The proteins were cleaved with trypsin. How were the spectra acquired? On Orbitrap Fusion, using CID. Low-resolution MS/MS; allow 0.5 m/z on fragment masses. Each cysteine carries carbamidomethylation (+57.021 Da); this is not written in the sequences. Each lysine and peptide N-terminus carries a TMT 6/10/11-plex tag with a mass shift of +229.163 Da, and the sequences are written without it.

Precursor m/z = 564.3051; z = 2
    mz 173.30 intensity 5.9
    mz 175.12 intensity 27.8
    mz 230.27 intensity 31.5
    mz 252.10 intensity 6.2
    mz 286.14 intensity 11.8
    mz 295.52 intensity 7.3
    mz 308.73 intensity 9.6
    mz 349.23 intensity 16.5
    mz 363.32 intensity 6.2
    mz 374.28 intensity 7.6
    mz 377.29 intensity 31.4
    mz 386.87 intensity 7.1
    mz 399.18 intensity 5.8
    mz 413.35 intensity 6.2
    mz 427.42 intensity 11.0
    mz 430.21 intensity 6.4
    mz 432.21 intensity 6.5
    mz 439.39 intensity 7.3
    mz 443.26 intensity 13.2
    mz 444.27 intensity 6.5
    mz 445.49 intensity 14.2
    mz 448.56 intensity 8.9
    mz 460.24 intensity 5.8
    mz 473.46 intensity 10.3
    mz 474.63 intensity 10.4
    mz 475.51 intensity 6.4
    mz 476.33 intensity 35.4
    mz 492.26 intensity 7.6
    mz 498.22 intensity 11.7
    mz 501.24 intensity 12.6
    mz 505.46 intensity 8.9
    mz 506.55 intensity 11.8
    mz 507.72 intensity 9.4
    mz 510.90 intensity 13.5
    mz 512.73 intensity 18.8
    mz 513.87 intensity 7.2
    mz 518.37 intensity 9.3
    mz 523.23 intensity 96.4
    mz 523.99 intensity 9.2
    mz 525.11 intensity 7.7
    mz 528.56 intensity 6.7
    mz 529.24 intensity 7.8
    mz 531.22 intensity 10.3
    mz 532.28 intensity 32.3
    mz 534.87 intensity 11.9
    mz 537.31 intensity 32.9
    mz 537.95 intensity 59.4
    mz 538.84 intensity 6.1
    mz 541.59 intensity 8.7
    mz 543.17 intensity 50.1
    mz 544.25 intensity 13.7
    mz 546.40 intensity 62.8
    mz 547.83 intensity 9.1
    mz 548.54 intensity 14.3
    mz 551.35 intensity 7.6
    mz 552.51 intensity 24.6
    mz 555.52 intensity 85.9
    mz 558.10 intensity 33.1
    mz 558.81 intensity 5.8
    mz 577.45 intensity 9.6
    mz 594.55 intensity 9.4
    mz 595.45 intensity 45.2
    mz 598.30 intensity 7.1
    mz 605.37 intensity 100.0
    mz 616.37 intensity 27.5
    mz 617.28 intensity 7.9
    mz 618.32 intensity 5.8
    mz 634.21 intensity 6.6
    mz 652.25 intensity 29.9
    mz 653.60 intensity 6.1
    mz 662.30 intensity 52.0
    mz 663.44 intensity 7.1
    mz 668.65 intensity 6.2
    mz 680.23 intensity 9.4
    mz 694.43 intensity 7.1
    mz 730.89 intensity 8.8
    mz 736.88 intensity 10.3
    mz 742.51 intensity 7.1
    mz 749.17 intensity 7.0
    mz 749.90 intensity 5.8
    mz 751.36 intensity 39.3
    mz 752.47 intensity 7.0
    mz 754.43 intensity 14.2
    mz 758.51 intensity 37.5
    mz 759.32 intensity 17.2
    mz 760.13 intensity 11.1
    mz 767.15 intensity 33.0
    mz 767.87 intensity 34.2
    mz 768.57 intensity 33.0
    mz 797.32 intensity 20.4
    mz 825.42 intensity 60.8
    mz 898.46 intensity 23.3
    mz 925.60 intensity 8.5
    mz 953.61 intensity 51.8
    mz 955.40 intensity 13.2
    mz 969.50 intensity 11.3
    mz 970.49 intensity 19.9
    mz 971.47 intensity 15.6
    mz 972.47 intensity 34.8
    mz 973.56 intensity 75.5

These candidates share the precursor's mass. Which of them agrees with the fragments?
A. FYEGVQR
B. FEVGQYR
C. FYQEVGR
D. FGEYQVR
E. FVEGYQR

Best fit: E
The b and y ion matches total 6 for A, 8 for B, 8 for C, 5 for D and 10 for E.

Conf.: very strong
Labelled peaks: 175.12 (y1+) | 286.14 (y2-NH3+) | 349.23 (a1+) | 377.29 (b1+) | 476.33 (b2+) | 523.23 (y4+) | 555.52 (precursor-H2O++) | 605.37 (b3+) | 634.21 (y5-H2O+) | 652.25 (y5+) | 662.30 (b4+) | 663.44 (b4+ iso1) | 751.36 (y6+) | 752.47 (y6+ iso1) | 825.42 (b5+) | 953.61 (b6+)